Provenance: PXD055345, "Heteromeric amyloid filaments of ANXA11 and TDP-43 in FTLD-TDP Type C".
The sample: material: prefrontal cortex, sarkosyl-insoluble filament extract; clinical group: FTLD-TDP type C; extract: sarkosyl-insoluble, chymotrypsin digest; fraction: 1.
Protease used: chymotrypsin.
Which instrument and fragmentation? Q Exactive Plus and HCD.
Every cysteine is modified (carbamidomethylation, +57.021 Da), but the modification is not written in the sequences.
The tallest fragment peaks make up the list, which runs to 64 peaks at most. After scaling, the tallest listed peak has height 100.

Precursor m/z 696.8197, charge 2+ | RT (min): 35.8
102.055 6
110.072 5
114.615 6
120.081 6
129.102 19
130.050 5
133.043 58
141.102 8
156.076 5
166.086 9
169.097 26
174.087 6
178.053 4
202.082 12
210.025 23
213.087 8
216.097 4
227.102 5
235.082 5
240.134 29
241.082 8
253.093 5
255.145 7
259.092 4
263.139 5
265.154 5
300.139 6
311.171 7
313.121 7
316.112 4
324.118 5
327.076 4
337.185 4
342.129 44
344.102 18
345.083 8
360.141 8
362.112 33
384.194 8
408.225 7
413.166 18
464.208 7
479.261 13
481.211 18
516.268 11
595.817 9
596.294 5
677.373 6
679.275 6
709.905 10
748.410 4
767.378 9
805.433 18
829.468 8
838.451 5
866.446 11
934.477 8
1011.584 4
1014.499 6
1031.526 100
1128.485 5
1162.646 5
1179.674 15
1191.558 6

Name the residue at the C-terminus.
Phenylalanine, symbol F.

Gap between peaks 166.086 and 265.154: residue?
For a gap of 99.068, the match is valine (V), with residue mass 99.068.

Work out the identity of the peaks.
{"y1": 166.086, "y2": 265.154, "y5": 677.373, "y6": 748.410, "y7": 805.433, "y8": 934.477, "y9": 1031.526, "y9²⁺": 516.268, "y10": 1191.558, "b2": 202.082, "b3": 362.112, "b10": 1128.485, "y9-NH3": 1014.499, "b3-H2O": 344.102, "b3-NH3": 345.083, "a2": 174.087, "immonium E": 102.055, "immonium F": 120.081, "immonium C(cam)": 133.043}

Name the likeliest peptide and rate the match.
NSCPEGARQQVF
How sure: very high, 99%
Next best: -

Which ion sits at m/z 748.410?
The peak at m/z 748.410 comes from y6, that is, the last 6 residues (ARQQVF), charge 1+.

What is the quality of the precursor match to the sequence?
The theoretical value, m/z 696.8199, yields a relative error of -0.3 ppm.

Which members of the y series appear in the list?
y1, y2, y5, y6, y7, y8, y9 and y10.